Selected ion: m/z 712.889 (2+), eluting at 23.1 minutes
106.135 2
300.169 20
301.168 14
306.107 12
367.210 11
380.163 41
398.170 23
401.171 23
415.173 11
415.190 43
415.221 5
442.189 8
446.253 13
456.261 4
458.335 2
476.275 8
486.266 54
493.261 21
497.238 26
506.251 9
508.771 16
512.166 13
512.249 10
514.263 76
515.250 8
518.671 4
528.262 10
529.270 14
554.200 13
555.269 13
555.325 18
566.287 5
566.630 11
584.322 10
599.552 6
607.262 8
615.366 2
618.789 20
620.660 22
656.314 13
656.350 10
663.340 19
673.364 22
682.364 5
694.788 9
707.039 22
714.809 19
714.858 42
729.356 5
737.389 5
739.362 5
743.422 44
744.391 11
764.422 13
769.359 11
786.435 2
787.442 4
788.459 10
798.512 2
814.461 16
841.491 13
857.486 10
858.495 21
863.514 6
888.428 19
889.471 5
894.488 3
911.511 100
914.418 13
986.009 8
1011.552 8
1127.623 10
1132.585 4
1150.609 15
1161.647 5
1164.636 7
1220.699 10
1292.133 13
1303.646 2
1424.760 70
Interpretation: WLDVPAPLVMQR
Probability correct: 90%
PTMs: none | Calculated mass: 1423.7646 Da | Matched intensity: 31% | Bond coverage: 5 of 11 | From protein: Helicase ATP-dependent domain protein (Amuc_1633, B2UM09) | Residues: 391-402 | Precursor neutral mass: 1423.763 Da
Peak identities: 300.169 is b(2) | 415.190 is b(3) | 456.261 is y(8)++ | 514.263 is b(4) | 682.364 is b(6) | 743.422 is y(6) | 814.461 is y(7) | 894.488 is y(8)-NH3 | 911.511 is y(8) | 1220.699 is y(11)-H2O | 1424.760 is p

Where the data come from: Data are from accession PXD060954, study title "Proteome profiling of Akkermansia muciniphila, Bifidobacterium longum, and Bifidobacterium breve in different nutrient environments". Material from Akkermansia muciniphila ATCC BAA-835 was analysed. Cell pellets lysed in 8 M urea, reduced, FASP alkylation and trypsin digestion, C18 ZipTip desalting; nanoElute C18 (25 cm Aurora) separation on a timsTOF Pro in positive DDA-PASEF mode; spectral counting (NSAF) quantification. Conditions of this sample: strain: ATCC BAA-835; treatment: monoculture; medium: BHI base medium; material: cell pellet; time: 24 h. Proteins were proteolysed with trypsin. The measurements were made on timsTOF Pro.